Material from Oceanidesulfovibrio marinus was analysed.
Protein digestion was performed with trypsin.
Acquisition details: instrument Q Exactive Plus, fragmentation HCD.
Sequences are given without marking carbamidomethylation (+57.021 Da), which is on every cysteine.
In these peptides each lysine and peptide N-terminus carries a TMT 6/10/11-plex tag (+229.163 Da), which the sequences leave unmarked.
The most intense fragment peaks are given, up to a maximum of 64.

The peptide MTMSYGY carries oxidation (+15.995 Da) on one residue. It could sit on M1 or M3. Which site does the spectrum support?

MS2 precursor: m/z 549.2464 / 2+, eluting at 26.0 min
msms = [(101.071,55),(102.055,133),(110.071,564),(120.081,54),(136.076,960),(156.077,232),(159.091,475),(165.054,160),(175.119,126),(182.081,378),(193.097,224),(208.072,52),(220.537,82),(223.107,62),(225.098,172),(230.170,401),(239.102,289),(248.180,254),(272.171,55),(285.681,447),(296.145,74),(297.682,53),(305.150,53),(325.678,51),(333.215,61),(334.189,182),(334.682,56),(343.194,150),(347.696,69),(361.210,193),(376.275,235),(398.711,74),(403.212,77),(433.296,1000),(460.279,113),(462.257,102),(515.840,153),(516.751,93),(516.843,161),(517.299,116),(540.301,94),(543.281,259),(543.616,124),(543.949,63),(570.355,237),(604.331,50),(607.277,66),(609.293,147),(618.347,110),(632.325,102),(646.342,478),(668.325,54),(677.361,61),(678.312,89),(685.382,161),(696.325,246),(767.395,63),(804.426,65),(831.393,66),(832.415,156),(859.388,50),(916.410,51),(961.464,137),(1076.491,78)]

The assignment to M3 agrees with b1 at 361.210 and b2 at 462.257, while the assignment to M1 does not. The modification is located at M3, i.e. MTM(ox)SYGY.

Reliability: 0.99
What each peak is:
mz,ion
136.076,immonium Y
182.081,y1
230.170,cleaved tag
239.102,y2
333.215,a1
361.210,b1
462.257,b2
609.293,b3
632.325,b4-CH4SO
668.325,a4
678.312,b4-H2O
696.325,b4
831.393,a5
859.388,b5
916.410,b6